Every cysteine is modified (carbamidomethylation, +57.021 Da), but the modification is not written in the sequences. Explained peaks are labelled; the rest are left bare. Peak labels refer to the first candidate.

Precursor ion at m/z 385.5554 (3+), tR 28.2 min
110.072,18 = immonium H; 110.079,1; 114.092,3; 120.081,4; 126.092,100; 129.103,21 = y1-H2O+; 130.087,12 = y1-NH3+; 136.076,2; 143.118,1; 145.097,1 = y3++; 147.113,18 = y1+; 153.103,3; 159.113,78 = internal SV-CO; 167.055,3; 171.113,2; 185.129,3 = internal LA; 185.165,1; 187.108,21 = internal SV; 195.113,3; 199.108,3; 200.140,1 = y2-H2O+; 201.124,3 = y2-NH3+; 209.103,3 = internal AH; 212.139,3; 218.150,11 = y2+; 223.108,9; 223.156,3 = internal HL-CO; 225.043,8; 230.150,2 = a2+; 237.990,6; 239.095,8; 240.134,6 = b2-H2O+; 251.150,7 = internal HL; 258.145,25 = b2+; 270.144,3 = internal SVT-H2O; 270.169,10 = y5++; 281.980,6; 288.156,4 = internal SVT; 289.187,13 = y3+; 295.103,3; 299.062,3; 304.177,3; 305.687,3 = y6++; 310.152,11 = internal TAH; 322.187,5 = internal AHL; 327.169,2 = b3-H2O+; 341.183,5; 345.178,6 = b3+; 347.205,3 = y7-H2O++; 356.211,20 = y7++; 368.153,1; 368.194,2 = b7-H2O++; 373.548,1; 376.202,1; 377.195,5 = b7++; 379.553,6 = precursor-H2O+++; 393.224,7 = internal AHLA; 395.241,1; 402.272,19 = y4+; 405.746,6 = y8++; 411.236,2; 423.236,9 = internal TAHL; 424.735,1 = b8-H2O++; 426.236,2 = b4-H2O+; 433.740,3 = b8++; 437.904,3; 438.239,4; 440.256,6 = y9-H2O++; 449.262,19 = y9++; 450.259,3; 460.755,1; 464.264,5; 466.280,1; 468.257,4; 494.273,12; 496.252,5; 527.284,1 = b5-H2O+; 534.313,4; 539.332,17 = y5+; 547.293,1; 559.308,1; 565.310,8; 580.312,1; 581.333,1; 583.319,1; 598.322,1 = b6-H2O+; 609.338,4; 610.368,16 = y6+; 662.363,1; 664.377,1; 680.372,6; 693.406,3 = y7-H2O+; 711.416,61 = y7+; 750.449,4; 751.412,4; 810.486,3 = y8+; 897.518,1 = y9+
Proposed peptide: [Acetyl]-SKSVTAHLAAK
P(correct): 99%
Mass error: -1.0 ppm
Intensity explained: 65%
Protein match: UDP-glucose:glycoprotein glucosyltransferase 2 (UGGT2, Q9NYU1)
Protein's organism: Homo sapiens

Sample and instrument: The biological material was derived from Homo sapiens. Fragmentation mode: HCD.